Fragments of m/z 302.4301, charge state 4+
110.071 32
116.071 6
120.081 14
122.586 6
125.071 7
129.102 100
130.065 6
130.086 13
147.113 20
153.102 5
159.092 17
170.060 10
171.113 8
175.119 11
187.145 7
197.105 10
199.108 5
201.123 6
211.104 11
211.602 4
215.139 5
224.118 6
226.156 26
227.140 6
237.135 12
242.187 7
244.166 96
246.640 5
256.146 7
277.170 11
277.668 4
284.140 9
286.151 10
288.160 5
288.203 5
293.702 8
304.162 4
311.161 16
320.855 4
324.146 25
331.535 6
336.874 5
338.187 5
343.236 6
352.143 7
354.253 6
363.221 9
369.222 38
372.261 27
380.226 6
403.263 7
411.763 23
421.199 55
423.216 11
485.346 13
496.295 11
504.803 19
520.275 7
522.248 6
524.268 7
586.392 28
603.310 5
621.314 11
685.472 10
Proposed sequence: TPWHVTIKPK
Match confidence: 99%
Molecular formula: C58H91N15O13 | Theoretical neutral mass: 1205.6921 Da | Mass error: -0.6 ppm | Intensity explained: 79% | Backbone bonds with an ion: 9 of 9 | Protein: Complement C2 (C2, P06681) | Position in protein: 478-487 | Protein's organism: Homo sapiens | Observed mass: 1205.691 Da | Order not shown by the fragments: none
Ion assignments:
110.071 32 Imm-H
116.071 6 none
120.081 14 none
122.586 6 y2^2+
125.071 7 none
129.102 100 y1-18
130.065 6 none
130.086 13 y1-17
147.113 20 y1
153.102 5 none
159.092 17 Imm-W
170.060 10 none
171.113 8 a2
175.119 11 none
187.145 7 int. TI-28
197.105 10 none
199.108 5 b2
201.123 6 int. VT
211.104 11 none
211.602 4 none
215.139 5 int. TI
224.118 6 none
226.156 26 y2-18
227.140 6 y2-17
237.135 12 int. HV
242.187 7 int. IK
244.166 96 y2
246.640 5 none
256.146 7 int. PW-28
277.170 11 y9^4+
277.668 4 none
284.140 9 int. PW
286.151 10 none
288.160 5 none
288.203 5 none
293.702 8 y5^2+
304.162 4 none
311.161 16 b5^2+
320.855 4 none
324.146 25 int. WH
331.535 6 none
336.874 5 y8^3+
338.187 5 none
343.236 6 y6^2+
352.143 7 none
354.253 6 y3-18
363.221 9 none
369.222 38 y9^3+
372.261 27 y3
380.226 6 none
403.263 7 none
411.763 23 y7^2+
421.199 55 int. PWH
423.216 11 int. WHV
485.346 13 y4
496.295 11 y8-17^2+
504.803 19 y8^2+
520.275 7 none
522.248 6 b4
524.268 7 none
586.392 28 y5
603.310 5 b5-18
621.314 11 b5
685.472 10 none

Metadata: The sample was sourced from Homo sapiens. Cleaved with trypsin. Fragmentation mode: HCD.